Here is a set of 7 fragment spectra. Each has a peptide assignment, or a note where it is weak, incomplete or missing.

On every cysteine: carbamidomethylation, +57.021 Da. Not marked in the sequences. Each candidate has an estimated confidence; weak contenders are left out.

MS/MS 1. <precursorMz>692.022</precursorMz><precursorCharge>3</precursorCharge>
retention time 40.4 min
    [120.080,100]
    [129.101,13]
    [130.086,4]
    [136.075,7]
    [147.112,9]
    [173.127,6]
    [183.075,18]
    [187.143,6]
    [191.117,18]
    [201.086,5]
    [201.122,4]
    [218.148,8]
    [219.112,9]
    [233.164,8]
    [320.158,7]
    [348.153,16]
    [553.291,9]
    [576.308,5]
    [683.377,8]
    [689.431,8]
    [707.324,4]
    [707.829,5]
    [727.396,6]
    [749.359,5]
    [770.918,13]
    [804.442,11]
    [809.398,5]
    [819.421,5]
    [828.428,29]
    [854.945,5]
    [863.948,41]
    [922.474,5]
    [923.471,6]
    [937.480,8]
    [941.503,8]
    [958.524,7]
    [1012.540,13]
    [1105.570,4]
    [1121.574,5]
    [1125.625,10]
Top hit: (ac)-SAFADSTNIIAHDKETIAK 0.99
Chemical formula: C90H144N24O32
Calculated monoisotopic mass: 2073.0378 Da
Share of listed intensity explained: 78%
Taxon: Caenorhabditis elegans
Marked peaks:
- immonium F, 120.080
- y16^2, 863.948
- y15^2, 828.428
- b2-H2O, 183.075
- internal AF-CO, 191.117
- b3, 348.153
- y9, 1012.540
- y1-H2O, 129.101
- y14^2, 770.918
- y7, 804.442
- y10, 1125.625
- internal AF, 219.112
- y1, 147.112
- y2, 218.148
- y8, 941.503
- y17^2, 937.480
- a3, 320.158
- y13^2, 727.396
- y16-H2O^2, 854.945
- y15-H2O^2, 819.421
- b2, 201.086
- y1-NH3, 130.086
- y2-NH3, 201.122

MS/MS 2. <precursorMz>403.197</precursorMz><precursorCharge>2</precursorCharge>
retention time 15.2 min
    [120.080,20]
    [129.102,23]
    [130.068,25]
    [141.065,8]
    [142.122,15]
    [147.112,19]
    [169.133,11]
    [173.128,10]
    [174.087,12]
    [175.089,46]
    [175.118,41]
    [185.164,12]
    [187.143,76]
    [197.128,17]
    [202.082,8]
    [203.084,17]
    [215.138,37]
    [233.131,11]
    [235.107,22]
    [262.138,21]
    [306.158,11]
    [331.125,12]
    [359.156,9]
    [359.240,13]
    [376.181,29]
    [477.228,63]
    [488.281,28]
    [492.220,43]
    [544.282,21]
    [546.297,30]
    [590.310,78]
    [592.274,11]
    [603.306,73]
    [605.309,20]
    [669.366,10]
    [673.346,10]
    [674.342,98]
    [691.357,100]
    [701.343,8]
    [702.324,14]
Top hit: MADELAR 0.50; alternatively MADEIAR 0.50
Marked peaks, taking the likeliest candidate:
- y6, 674.342
- y5, 603.306
- a2, 175.089
- y1, 175.118
- y4, 488.281
- b2, 203.084
- y3, 359.240

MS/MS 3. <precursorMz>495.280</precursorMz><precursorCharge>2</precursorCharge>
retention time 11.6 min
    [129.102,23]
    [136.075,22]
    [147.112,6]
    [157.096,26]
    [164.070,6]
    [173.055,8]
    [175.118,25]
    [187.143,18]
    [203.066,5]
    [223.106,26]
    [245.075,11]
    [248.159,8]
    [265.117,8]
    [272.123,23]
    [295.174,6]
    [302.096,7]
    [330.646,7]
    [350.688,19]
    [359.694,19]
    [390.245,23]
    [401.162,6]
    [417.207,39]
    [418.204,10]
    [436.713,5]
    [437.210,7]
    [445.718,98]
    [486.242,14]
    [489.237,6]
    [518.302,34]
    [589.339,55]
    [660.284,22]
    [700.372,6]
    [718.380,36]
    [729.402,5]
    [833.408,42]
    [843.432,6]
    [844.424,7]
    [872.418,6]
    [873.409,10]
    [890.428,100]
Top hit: YRPQIANK 0.90
Chemical formula: C44H72N14O12
Calculated monoisotopic mass: 988.5454 Da
Share of listed intensity explained: 8%
Taxon: Caenorhabditis elegans
Marked peaks:
- y1-H2O, 129.102
- immonium Y, 136.075
- b7, 843.432
- y1, 147.112
- b6, 729.402

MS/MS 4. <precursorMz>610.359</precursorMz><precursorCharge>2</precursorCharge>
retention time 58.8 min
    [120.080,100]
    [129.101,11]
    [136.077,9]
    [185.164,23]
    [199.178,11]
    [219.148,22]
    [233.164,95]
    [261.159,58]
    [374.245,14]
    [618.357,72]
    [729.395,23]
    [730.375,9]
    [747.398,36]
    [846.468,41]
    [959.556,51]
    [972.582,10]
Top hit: FLLVEPLNFK 0.90
Chemical formula: C61H94N12O14
Calculated monoisotopic mass: 1218.7012 Da
Share of listed intensity explained: 87%
Taxon: Caenorhabditis elegans
Marked peaks:
- immonium F, 120.080
- a2, 233.164
- y5, 618.357
- b2, 261.159
- y8, 959.556
- y7, 846.468
- y6, 747.398
- y6-H2O, 729.395
- b3, 374.245
- y1-H2O, 129.101
- y6-NH3, 730.375

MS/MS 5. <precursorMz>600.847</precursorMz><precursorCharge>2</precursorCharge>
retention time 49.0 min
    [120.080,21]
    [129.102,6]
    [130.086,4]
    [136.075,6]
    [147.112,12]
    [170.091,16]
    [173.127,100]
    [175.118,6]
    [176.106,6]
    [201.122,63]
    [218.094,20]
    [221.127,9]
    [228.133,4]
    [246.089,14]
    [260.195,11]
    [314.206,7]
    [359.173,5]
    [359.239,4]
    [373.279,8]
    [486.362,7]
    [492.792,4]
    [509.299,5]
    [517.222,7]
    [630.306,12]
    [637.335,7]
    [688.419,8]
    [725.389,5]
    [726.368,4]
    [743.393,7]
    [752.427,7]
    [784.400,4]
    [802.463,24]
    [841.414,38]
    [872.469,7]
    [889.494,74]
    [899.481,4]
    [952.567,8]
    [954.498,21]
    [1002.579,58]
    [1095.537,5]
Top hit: FTTTLYTIIK 0.90
Chemical formula: C58H93N11O16
Calculated monoisotopic mass: 1199.6802 Da
Share of listed intensity explained: 13%
Taxon: Caenorhabditis elegans
Marked peaks:
- immonium F, 120.080
- y1, 147.112
- y2, 260.195
- a2, 221.127
- y3, 373.279
- y8, 952.567
- y1-H2O, 129.102
- immonium Y, 136.075
- y1-NH3, 130.086

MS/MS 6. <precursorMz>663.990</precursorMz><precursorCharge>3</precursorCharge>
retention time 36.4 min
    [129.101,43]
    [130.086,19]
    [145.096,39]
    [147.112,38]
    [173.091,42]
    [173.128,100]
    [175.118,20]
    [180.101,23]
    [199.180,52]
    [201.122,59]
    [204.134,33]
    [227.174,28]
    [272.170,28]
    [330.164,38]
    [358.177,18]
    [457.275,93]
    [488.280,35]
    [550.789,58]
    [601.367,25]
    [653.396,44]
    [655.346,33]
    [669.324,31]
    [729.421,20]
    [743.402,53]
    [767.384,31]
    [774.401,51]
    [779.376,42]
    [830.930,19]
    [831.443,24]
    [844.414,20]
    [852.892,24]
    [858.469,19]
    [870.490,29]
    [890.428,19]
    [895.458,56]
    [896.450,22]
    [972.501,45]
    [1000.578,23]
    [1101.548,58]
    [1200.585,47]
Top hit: TALM(ox)SYADNHPDAVEVLK 0.90
Chemical formula: C86H136N22O30S
Calculated monoisotopic mass: 1988.9513 Da
Share of listed intensity explained: 18%
Taxon: Caenorhabditis elegans
Marked peaks:
- y1-H2O, 129.101
- b2, 173.091
- y14^2, 779.376
- a2, 145.096
- y1, 147.112
- y8, 870.490
- y15^2, 852.892
- y1-NH3, 130.086

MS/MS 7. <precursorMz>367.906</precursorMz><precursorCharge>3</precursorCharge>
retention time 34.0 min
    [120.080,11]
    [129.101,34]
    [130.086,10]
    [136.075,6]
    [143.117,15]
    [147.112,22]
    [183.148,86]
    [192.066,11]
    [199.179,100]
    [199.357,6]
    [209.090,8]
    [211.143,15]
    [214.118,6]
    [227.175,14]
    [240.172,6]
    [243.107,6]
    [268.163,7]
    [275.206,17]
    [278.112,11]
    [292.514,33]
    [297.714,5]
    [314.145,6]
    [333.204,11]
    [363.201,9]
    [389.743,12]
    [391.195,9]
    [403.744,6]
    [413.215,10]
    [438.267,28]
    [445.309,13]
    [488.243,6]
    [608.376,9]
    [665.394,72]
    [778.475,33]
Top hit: LIPIGYGIKK 0.99
Chemical formula: C54H92N12O12
Calculated monoisotopic mass: 1100.6958 Da
Share of listed intensity explained: 83%
Marked peaks:
- a2, 199.179
- internal IP-CO, 183.148
- y6, 665.394
- y1-H2O, 129.101
- y8^3, 292.514
- y7, 778.475
- y8^2, 438.267
- y1, 147.112
- y2, 275.206
- internal IP, 211.143
- b2, 227.175
- y4, 445.309
- y7^2, 389.743
- internal GYG, 278.112
- y6^2, 333.204
- y1-NH3, 130.086
- internal IGYG, 391.195
- y5, 608.376
- internal PIG, 268.163
- immonium Y, 136.075

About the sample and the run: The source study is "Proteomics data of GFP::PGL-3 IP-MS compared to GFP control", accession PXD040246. The sample under study is from Caenorhabditis elegans. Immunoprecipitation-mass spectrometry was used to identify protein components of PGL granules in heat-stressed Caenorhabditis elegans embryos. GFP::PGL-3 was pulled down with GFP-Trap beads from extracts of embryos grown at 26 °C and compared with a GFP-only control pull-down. Experimental condition: material: embryos; treatment: heat stress (26 °C); extract: GFP-Trap immunoprecipitation. Protein cleavage by trypsin. Acquisition details: instrument Orbitrap Exploris 480, fragmentation HCD.